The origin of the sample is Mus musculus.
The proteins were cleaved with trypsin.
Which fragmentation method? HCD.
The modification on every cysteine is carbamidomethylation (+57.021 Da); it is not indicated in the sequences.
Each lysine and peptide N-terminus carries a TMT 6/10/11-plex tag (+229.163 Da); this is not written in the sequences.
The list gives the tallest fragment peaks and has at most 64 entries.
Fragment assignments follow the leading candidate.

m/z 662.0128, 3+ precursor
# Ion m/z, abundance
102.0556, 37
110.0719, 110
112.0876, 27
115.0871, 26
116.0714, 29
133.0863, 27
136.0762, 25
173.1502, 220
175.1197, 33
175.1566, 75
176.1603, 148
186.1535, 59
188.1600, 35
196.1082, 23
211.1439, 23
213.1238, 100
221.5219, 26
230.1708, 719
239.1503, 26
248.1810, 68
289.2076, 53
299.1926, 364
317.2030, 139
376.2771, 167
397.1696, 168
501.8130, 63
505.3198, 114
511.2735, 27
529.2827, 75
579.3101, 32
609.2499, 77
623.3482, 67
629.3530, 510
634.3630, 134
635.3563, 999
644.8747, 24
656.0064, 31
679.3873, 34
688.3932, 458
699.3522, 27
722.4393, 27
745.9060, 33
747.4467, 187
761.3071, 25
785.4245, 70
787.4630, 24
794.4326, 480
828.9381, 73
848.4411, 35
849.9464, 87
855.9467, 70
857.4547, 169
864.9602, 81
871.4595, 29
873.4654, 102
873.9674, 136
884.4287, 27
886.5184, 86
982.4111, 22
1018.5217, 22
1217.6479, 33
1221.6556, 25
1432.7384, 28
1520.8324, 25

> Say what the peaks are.
imm(E): 102.0556
imm(R-NH3): 112.0876
tag ion: 230.1708
y1: 376.2771
b1: 397.1696
y6++: 501.8130
y2: 505.3198
b3-H3PO4: 511.2735
b3: 609.2499
prec-H3PO4+++: 629.3530
y3: 634.3630
y9++: 644.8747
prec-H2O+++: 656.0064
y10-H2O++: 679.3873
y10++: 688.3932
b5-H3PO4: 699.3522
y11++: 745.9060
y4: 747.4467
y12-H2O++: 785.4245
y12++: 794.4326
b7-H3PO4: 884.4287
y5-NH3: 886.5184
b7: 982.4111

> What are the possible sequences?
S(ph)PDSTANVRIEEK
Confidence: 0.98

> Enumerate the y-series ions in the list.
y1, y2, y3, y4, y6, y9, y10, y11 and y12.

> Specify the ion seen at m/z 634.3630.
The ion at m/z 634.3630 is y3, corresponding to the last 3 residues (EEK), charge 1+.

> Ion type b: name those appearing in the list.
b1, b3 and b7.